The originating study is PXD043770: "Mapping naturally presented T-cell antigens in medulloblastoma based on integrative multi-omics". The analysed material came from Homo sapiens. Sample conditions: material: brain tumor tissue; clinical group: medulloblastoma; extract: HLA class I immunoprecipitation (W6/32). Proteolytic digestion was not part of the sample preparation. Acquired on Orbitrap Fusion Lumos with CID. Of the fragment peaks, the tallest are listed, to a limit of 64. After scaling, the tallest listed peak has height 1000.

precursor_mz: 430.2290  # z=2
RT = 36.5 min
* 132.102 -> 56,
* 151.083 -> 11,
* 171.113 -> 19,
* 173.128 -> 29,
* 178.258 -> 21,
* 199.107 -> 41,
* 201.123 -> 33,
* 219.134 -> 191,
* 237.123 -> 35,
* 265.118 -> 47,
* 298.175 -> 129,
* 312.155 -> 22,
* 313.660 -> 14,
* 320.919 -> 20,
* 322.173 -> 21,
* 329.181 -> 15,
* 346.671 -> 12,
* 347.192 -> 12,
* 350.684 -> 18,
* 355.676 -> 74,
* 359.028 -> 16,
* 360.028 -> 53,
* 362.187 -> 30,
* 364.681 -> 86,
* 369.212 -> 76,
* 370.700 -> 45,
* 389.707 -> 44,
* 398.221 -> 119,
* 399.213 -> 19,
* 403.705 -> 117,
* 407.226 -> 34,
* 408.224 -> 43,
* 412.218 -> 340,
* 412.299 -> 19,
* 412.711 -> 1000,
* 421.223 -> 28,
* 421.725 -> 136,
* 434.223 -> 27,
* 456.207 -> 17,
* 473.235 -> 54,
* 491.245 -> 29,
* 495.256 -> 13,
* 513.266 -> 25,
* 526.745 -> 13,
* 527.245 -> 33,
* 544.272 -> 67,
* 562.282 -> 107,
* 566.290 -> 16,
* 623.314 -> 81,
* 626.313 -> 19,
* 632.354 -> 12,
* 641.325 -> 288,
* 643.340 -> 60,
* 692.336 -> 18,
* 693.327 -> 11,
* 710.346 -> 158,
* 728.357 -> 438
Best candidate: TPVAGSQSL [0.99]
Modifications: none
Molecular formula: C36H62N10O14
Monoisotopic mass: 858.4447 Da
Precursor error: -1.5 ppm
Explained intensity: 52%
From protein: Serine/arginine repetitive matrix protein 2 (SRRM2, Q9UQ35)
Species: Homo sapiens
Precursor neutral mass: 858.443 Da
Residues the ladder does not order: T1-P2
Fragment assignments:
132.102 → y_1
171.113 → a_2
199.107 → b_2
201.123 → y_2-H2O
219.134 → y_2
298.175 → b_3
329.181 → y_3-H2O
347.192 → y_3
369.212 → b_4
408.224 → b_5-H2O
412.218 → PVAGS internal
421.223 → parent-H2O²⁺
434.223 → y_4
473.235 → y_5-H2O
491.245 → y_5
495.256 → b_6-H2O
513.266 → b_6
544.272 → y_6-H2O
562.282 → y_6
623.314 → b_7-H2O
641.325 → b_7
643.340 → y_7-H2O
710.346 → b_8-H2O
728.357 → b_8